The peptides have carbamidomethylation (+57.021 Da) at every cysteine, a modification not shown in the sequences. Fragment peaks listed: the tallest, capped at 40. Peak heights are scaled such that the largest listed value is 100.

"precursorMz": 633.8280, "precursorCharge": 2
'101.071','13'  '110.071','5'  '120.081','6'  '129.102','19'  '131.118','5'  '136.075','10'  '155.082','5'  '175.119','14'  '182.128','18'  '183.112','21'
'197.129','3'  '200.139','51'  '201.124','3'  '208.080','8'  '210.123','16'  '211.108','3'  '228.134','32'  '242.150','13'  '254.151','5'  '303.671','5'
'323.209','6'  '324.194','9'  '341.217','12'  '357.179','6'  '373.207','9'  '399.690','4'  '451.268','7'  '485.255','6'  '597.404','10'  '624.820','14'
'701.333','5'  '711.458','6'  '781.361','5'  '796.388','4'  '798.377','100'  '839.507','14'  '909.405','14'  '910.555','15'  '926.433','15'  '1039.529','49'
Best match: QVLQPSEFYR (secure)
PTMs: none | Precursor error: +0.8 ppm | Bond coverage: 6 of 9 | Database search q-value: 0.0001
Ions assigned:
101.071	a1
120.081	immonium F
136.075	immonium Y
175.119	y1
200.139	a2
210.123	b2-18
211.108	b2-17
228.134	b2
242.150	LQ internal
323.209	b3-18
324.194	b3-17
341.217	b3
399.690	y6(2+)
451.268	b4-18
485.255	y3
624.820	precursor-18(2+)
701.333	y5
781.361	y6-17
798.377	y6
909.405	y7-17
926.433	y7
1039.529	y8

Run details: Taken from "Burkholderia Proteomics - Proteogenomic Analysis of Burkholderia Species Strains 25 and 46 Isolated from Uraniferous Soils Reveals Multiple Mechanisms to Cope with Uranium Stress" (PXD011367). Sample from Burkholderia sp. H5.7(2011). Experimental condition: strain: SRS-46; genome: SAMN08567954; material: cells; treatment: uranyl nitrate; dose: 1000 µM uranium; time: 1 day; medium: 4 M medium with 0.04% yeast extract. Enzymatic digestion was performed using trypsin. Run on Q Exactive.